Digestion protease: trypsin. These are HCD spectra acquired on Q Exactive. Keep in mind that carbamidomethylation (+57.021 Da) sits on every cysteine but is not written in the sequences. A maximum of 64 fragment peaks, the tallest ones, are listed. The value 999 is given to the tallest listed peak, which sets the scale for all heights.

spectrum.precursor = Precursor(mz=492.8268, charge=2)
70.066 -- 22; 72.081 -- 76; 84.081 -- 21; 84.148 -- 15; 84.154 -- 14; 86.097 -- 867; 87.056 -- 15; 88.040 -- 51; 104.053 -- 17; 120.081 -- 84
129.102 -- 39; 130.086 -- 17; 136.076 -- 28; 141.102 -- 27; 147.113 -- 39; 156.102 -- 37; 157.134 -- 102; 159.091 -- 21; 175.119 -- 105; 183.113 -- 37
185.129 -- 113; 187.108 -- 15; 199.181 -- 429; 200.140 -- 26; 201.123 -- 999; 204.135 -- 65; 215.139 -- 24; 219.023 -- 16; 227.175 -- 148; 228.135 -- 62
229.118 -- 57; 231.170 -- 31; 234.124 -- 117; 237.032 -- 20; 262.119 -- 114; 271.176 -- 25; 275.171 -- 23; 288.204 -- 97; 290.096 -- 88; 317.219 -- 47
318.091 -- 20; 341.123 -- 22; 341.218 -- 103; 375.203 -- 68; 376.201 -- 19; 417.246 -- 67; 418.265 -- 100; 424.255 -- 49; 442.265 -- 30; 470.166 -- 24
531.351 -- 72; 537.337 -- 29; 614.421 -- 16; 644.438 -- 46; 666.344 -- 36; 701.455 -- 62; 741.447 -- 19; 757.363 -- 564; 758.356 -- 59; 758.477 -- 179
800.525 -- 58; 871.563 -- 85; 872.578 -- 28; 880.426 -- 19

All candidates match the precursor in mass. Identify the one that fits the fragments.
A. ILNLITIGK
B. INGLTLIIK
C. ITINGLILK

A - ILNLITIGK.

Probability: 99%
Peak assignments: {"y1+": 147.11, "y2+": 204.14, "y3+": 317.22, "y4+": 418.27, "y5+": 531.35, "y6+": 644.44, "y7+": 758.48, "y8+": 871.56, "b2+": 227.18, "b3+": 341.22, "y1-H2O+": 129.10, "y1-NH3+": 130.09, "y2-NH3+": 187.11, "y4-NH3++": 201.12, "y7-NH3+": 741.45, "a2+": 199.18, "LN-CO internal": 200.14, "IT internal": 215.14, "LN internal": 228.14, "NLIT internal": 442.27, "Imm-K-NH3": 84.08, "Imm-L/I": 86.10, "Imm-N": 87.06}